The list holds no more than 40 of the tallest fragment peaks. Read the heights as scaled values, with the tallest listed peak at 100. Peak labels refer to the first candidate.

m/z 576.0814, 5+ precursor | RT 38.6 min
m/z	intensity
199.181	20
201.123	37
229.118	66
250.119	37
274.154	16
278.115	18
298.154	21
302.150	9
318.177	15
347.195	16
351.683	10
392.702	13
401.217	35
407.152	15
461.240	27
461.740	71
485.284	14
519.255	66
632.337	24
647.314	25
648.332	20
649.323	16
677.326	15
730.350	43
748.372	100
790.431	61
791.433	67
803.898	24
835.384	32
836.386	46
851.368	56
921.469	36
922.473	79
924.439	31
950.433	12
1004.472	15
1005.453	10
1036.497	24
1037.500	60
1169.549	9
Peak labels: y3 at 318.18 | b4 at 519.26 | y6 at 632.34 | b6 at 647.31 | y12^2 at 649.32 | y18^3 at 677.33 | b7-H2O at 730.35 | b7 at 748.37 | y15-NH3^2 at 803.90 | y10-NH3 at 1037.50 | y11 at 1169.55
Hits:
#1 KQFDAGTVNYEQPTKDGIDHSNIGNK: highly likely, 90%
Calculated monoisotopic mass: 2875.3737 Da | Cleavages seen: 8 of 25 | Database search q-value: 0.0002 | Measured neutral mass: 2875.371 Da
Likely interfering peptide: LDMSDLKAEK [z=2] - b2 at 229.12 | y3 at 347.20 | y7 at 790.43 | y8 at 921.47 | y9 at 1036.50

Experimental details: Sample origin: Mus musculus. Sample details: material: nuclear extract; extract: GFP-trap immunoprecipitate. Cleavage enzyme: trypsin. Setup: Q Exactive HF-X, HCD.